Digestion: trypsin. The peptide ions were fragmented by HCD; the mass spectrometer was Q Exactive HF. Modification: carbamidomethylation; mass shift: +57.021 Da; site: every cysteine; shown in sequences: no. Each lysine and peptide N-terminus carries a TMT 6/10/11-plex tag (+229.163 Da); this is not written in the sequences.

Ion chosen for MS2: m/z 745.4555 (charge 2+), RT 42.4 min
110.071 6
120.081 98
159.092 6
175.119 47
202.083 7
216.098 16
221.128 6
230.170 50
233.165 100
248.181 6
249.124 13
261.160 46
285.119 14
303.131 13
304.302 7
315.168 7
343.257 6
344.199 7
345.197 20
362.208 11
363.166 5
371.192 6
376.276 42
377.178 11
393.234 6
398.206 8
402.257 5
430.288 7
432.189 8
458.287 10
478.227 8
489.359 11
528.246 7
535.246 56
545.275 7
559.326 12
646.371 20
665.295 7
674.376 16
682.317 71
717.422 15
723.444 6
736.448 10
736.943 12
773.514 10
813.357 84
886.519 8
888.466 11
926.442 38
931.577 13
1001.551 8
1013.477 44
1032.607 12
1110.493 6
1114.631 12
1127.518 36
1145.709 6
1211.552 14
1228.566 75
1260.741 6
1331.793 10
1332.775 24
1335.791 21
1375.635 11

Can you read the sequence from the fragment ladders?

Precursor (2+) at m/z 745.4555: neutral mass 1488.896 Da.

y series, read from the C-terminus, beginning at water plus a proton (19.018):
y1 376.276: +357.258 = K(+229.16)
y2 489.359: +113.083 = L/I
y 773.514: +284.155 = tentatively Q + R, order unknown
y 931.577: +158.063 = tentatively A + S, or G + T, order unknown
y 1032.607: +101.030 = T
y 1145.709: +113.102 = L/I
Whole peptide (MH+) minus the last y ion: 344.19 = D with the terminal +229.16

b ions read from the N-terminal end; the starting point is a proton (1.007):
b1 345.197: +344.190 = D with the terminal +229.16
b2 458.287: +113.090 = L/I
b3 559.326: +101.039 = T
b4 646.371: +87.045 = S
b 888.466: +242.095 = tentatively N + Q, order unknown
b 1001.551: +113.085 = L/I
b 1114.631: +113.080 = L/I
From the end of the b ladder to the whole peptide (MH+, less water): 357.26 = K(+229.16)

Across the two ladders, b 646.371 to the complement of y 773.514: 71.03 = A
Across the two ladders, b 888.466 to the complement of y 773.514: 171.07 = tentatively G + N, order unknown

So far the sequence reads DLTSA{171.07}LLK, with masses in place of the unread parts. Read L as L or I.

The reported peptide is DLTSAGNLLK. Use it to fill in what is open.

The gap of 171.07 is GN, calculated 171.064.
Whole peptide: calculated 1488.892 Da, measured 1488.896.

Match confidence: 99%
Ion assignments:
tag ion 230.170
b1 345.197
y1 376.276
a2 430.288
b2 458.287
y2 489.359
b3 559.326
b4 646.371
parent-H2O++ 736.448
parent-NH3++ 736.943
y5 773.514
b7 888.466
y7 931.577
b8 1001.551
y8 1032.607
b9 1114.631
y9 1145.709